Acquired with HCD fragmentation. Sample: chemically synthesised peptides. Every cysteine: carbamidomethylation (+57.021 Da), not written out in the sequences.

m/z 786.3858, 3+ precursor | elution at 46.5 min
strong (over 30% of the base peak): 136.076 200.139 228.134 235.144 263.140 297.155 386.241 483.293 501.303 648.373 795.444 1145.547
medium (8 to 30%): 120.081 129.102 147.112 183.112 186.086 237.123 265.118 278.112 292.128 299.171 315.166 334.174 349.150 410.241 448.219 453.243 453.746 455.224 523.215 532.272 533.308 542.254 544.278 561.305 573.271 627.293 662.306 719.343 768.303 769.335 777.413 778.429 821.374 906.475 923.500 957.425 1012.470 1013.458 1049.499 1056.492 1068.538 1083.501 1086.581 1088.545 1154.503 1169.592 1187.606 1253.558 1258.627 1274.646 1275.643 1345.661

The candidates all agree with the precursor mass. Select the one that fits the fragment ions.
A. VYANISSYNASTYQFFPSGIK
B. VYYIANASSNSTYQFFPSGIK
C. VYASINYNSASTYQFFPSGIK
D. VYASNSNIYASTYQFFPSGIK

Answer: A
Series b and y, matched ions: 15 for A, 10 for B, 13 for C and 13 for D.

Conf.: confident, 99%
Fragment assignments: 120.081 is Imm-F; 129.102 is y1-H2O; 136.076 is Imm-Y; 147.112 is y1; 186.086 is internal AN; 200.139 is internal NI-CO; 228.134 is internal NI; 235.144 is a2; 237.123 is internal TY-CO; 263.140 is b2; 265.118 is internal TY; 278.112 is internal YN; 292.128 is internal YQ; 297.155 is internal NIS-H2O; 299.171 is internal ANI; 315.166 is internal NIS; 334.174 is b3; 349.150 is internal YAN; 386.241 is y4-H2O; 448.219 is b4; 453.243 is y8-H2O++; 453.746 is y8-NH3++; 483.293 is y5-H2O; 501.303 is y5; 533.308 is a5; 544.278 is b5-NH3; 561.305 is b5; 648.373 is y6; 778.429 is y7-NH3; 795.444 is y7; 906.475 is y8-NH3; 923.500 is y8; 1012.470 is b9; 1068.538 is y9-H2O; 1083.501 is b10; 1086.581 is y9; 1169.592 is y10-H2O; 1187.606 is y10; 1253.558 is b12-H2O; 1274.646 is y11; 1275.643 is y11 M+1; 1345.661 is y12